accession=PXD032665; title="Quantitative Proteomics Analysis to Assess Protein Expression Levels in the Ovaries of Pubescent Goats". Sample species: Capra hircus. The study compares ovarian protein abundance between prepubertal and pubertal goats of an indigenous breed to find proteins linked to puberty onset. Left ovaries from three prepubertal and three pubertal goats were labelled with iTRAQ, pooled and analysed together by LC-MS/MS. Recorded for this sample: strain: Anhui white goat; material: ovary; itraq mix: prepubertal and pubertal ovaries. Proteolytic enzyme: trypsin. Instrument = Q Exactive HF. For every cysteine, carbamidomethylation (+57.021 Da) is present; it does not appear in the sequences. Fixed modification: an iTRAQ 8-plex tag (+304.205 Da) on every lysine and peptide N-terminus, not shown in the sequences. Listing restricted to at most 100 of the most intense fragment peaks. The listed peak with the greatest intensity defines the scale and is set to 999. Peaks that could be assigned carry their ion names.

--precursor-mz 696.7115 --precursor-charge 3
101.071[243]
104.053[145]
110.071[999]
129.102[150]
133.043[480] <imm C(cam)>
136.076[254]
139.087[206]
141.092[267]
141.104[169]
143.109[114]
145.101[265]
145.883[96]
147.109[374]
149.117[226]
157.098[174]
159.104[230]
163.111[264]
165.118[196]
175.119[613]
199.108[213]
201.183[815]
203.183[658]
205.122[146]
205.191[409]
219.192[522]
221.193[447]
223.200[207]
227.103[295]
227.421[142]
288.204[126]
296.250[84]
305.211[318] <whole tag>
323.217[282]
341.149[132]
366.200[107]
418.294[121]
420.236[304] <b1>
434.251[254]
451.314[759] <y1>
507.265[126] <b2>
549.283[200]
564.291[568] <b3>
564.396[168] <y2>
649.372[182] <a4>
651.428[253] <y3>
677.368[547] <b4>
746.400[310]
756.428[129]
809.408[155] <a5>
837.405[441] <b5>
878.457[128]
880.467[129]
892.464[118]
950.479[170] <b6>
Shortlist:
- DSGICLPENFSIK | confident
PTMs: only the fixed ones | Formula: C78[13C]14H150N22[15N]2O28S | Explained intensity: 29% | Stretches of unproven order: P7-F10